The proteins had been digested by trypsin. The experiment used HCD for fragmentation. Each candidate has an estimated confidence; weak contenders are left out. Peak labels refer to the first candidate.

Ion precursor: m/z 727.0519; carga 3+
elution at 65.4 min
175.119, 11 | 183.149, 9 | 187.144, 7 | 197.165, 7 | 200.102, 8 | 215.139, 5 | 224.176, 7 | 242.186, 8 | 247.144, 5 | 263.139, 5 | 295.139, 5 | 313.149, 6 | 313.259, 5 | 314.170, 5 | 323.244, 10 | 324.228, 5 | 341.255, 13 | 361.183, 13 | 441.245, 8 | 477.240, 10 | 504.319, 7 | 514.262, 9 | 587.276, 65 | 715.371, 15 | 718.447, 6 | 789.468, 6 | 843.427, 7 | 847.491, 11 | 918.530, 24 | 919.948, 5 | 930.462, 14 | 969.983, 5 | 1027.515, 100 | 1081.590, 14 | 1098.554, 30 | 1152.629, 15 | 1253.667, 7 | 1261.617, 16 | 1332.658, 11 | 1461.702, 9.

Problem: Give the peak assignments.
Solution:
mz,ion
175.119,y1 +R
361.183,y3 +GE
587.276,y5 +PE
715.371,y6 +K
843.427,y7 +Q
930.462,y8 +S
1027.515,y9 +P
514.262,y9++
1098.554,y10 +A
1261.617,y11 +Y
1332.658,y12 +A
1461.702,y13 +E
919.948,y16++ +YTI
242.186,b2 +KL
341.255,b3 +V
504.319,b4 +Y
718.447,b6 +TI
847.491,b7 +E
918.530,b8 +A
1081.590,b9 +Y
1152.629,b10 +A
224.176,b2-H2O
323.244,b3-H2O
324.228,b3-NH3
313.259,a3
187.144,int. TI-CO
215.139,int. TI
263.139,int. VY
295.139,int. PSQ-H2O
313.149,int. PSQ
314.170,int. IEA
441.245,int. PSQK

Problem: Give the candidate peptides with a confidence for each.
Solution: KLVYTIEAYAPSQKPEGER
Probability: 0.99

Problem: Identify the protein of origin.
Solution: Multifunctional fusion protein (rbcS, G9FID9, Phaeocystis antarctica), residues 120 to 138; it is shared, with other genes numbering 1.

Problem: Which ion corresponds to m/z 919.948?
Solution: The signal at m/z 919.948 corresponds to y16++, namely the last 16 residues (YTIEAYAPSQKPEGER), charge 2+.

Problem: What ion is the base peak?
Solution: Peak at m/z 1027.515, assigned y9: the last 9 residues (PSQKPEGER), charge 1+.